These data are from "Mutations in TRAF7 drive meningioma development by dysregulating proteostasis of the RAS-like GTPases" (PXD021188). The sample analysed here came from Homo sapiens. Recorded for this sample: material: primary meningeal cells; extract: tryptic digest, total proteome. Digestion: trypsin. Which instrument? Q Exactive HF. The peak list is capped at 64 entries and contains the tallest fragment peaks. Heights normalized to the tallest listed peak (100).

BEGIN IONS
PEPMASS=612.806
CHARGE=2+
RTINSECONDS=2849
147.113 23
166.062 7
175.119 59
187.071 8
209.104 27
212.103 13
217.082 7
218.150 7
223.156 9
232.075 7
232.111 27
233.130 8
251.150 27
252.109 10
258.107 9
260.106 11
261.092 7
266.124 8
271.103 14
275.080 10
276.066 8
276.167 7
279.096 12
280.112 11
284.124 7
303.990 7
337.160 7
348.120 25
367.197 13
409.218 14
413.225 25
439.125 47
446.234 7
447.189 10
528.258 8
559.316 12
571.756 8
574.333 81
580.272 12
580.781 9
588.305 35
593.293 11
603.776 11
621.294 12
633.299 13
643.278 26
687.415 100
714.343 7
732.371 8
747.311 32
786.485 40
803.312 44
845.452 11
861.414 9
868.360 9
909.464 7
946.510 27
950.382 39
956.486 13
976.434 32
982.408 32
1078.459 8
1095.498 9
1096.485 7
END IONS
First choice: YDC[+57.0215]VISSPRK, 99%
Chemical formula: C52H85N15O17S
Theoretical neutral mass: 1223.5969 Da
Explained intensity: 29%
Protein match: Multifunctional procollagen lysine hydroxylase and glycosyltransferase LH3 (PLOD3, O60568)
Protein positions: 696-705
Residues whose order the peaks leave open: Y1-D2, S6-R9
Explained peaks: 147.113 (y1), 261.092 (b2-H2O), 279.096 (b2), 439.125 (b3), 574.333 (y5), 687.415 (y6), 786.485 (y7), 946.510 (y8)